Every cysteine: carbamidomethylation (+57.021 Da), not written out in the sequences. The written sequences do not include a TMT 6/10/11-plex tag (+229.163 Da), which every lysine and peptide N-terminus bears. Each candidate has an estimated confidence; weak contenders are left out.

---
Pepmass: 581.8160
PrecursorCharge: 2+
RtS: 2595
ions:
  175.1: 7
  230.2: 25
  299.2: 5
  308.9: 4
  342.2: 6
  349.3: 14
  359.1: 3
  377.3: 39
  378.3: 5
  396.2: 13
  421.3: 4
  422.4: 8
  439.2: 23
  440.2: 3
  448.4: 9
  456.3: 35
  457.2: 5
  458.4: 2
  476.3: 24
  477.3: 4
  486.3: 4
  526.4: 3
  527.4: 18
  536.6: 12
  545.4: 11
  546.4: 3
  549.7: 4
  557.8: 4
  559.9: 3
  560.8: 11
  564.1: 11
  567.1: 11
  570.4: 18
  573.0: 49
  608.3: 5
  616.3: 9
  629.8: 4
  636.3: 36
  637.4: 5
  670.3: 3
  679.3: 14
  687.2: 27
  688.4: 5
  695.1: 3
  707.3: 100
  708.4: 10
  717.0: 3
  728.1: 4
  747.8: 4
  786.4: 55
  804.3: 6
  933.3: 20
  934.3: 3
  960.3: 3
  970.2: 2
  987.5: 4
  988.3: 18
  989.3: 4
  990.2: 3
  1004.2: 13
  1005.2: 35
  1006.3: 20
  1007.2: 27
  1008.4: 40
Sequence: FVCAPPSR
Confidence in the match: firm, 99%
PTMs: only the fixed ones
Elemental formula: C49[13C]4H84N13[15N]O13S
Calculated mass: 1161.6168 Da
Mass error: +0.6 ppm
Cleavages seen: 6 of 7
Order not shown by the fragments: P6-S7
What each peak is:
  175.1 y1
  342.2 y3-17
  349.3 a1
  359.1 y3
  377.3 b1
  378.3 b1 iso1
  439.2 y4-17
  440.2 y4-17 iso1
  448.4 a2
  456.3 y4
  457.2 y4 iso1
  476.3 b2
  477.3 b2 iso1
  527.4 y5
  573.0 p-18^2
  608.3 a3
  636.3 b3
  637.4 b3 iso1
  670.3 y6-17
  687.2 y6
  688.4 y6 iso1
  707.3 b4
  708.4 b4 iso1
  786.4 y7
  804.3 b5
  988.3 b7
  989.3 b7 iso1

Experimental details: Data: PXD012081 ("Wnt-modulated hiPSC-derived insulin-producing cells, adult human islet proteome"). Biological source: Homo sapiens. Proteolytic enzyme: trypsin. The measurements used Orbitrap Fusion as the mass spectrometer and CID for fragmentation. Fragments were measured at unit resolution, so match them within 0.5 m/z.